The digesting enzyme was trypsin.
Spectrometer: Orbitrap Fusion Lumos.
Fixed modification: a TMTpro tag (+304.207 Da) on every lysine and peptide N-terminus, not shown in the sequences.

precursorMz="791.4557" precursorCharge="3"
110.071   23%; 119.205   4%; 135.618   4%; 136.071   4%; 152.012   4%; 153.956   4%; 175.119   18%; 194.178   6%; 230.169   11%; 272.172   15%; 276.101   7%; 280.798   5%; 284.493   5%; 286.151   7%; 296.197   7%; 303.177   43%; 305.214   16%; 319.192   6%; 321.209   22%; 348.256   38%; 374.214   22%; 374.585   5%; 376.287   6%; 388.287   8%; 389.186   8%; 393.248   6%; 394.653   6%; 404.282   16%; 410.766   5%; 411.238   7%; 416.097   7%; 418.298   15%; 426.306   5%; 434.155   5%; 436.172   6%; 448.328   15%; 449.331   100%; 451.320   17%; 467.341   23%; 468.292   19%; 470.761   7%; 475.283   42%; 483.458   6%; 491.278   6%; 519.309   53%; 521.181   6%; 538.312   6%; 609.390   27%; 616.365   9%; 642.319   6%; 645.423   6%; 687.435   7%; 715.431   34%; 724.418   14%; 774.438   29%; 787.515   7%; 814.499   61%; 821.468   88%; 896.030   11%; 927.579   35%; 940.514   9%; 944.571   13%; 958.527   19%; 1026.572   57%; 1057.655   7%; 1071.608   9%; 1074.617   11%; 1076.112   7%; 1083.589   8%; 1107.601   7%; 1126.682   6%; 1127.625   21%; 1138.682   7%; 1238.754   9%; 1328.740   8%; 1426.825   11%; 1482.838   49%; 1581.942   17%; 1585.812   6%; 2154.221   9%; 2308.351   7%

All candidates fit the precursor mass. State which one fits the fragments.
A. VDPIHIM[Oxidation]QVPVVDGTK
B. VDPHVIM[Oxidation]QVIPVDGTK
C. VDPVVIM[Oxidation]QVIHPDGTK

Answer: C
Matched b and y fragment ions: 6 for A, 6 for B and 14 for C.

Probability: 99%
Matched peaks: 821.468 is y5, 814.499 is b5, 519.309 is b2, 927.579 is b6, 715.431 is b4, 609.390 is y3, 110.071 is immonium H, 958.527 is y6, 451.320 is y1, 404.282 is b1, 305.214 is whole tag, 724.418 is y4, 1074.617 is b7, 1071.608 is y7, 940.514 is y6-18, 616.365 is b3, 389.186 is int. IM[Oxidation]Q, 1138.682 is b8-64, 687.435 is a4, 296.197 is int. PVV, 470.761 is y6-18^2, 411.238 is y5^2, 376.287 is a1